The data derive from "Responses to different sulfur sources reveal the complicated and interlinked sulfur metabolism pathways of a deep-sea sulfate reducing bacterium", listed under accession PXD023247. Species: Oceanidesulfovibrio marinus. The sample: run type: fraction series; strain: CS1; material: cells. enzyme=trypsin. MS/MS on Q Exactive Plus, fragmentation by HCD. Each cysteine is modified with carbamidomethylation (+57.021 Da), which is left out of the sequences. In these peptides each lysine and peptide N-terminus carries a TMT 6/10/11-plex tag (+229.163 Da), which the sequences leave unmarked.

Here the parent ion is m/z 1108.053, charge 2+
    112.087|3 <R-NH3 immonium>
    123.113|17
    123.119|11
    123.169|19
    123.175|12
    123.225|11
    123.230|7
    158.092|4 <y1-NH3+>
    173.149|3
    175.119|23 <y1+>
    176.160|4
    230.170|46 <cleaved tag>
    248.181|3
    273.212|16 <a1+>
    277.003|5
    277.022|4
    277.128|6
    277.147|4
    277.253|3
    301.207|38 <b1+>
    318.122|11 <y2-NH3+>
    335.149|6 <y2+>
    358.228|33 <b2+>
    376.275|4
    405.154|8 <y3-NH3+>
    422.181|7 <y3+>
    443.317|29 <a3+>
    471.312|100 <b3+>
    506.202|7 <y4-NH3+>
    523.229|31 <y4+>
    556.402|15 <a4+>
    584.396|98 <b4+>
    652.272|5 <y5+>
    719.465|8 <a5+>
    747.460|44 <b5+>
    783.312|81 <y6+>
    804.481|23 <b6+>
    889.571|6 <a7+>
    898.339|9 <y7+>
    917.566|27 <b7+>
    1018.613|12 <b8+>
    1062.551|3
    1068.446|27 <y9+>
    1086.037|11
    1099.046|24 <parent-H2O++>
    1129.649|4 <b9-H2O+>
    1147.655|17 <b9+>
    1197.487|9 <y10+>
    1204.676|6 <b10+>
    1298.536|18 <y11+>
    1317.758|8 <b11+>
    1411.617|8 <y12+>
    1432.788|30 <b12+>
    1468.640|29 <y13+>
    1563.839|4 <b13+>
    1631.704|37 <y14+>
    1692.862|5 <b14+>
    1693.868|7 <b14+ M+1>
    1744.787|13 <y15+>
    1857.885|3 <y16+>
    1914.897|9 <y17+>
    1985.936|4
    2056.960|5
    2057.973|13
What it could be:
1) AGLIYGLTEGLDMETSCR: firm
Intensity explained: 86% | Bond coverage: 17 of 17 | From protein: Carbohydrate kinase family protein (DQK91_09390, A0A6P1ZHZ5) | Order not fixed by the main ion series: none